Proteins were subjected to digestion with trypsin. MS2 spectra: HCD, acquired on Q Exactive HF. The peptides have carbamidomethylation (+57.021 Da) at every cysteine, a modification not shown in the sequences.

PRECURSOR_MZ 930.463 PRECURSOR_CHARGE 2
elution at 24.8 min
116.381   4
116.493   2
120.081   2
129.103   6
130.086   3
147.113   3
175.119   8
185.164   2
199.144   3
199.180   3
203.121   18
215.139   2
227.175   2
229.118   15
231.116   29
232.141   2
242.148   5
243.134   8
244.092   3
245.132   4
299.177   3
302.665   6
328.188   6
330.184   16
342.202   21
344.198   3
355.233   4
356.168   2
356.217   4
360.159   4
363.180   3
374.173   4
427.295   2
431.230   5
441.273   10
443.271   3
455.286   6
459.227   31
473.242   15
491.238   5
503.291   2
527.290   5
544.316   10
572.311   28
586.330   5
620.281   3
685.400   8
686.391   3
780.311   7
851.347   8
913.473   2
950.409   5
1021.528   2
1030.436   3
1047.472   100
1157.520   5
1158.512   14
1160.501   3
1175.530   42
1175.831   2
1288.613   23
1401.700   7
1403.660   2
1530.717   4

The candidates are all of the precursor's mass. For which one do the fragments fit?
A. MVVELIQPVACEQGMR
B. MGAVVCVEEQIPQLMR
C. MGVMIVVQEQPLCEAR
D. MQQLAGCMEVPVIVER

Candidate A, MVVELIQPVACEQGMR. How many b and y ions match? 16 for A, 1 for B, 1 for C and 2 for D.

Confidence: high
Identified fragments:
m/z 175.119: y1
m/z 199.144: internal-VV
m/z 199.180: internal-LI-CO
m/z 203.121: a2
m/z 215.139: internal-EL-CO
m/z 227.175: internal-LI
m/z 229.118: internal-VE
m/z 231.116: b2
m/z 242.148: internal-IQ
m/z 243.134: internal-EL
m/z 328.188: internal-VVE
m/z 330.184: b3
m/z 342.202: internal-VEL
m/z 355.233: internal-LIQ
m/z 356.217: internal-ELI
m/z 363.180: y3
m/z 431.230: a4
m/z 441.273: internal-VVEL
m/z 455.286: internal-VELI
m/z 459.227: b4
m/z 491.238: y4
m/z 544.316: a5
m/z 572.311: b5
m/z 620.281: y5
m/z 685.400: b6
m/z 780.311: y6
m/z 851.347: y7
m/z 950.409: y8
m/z 1030.436: y9-NH3
m/z 1047.472: y9
m/z 1157.520: y10-H2O
m/z 1158.512: y10-NH3
m/z 1175.530: y10
m/z 1288.613: y11
m/z 1401.700: y12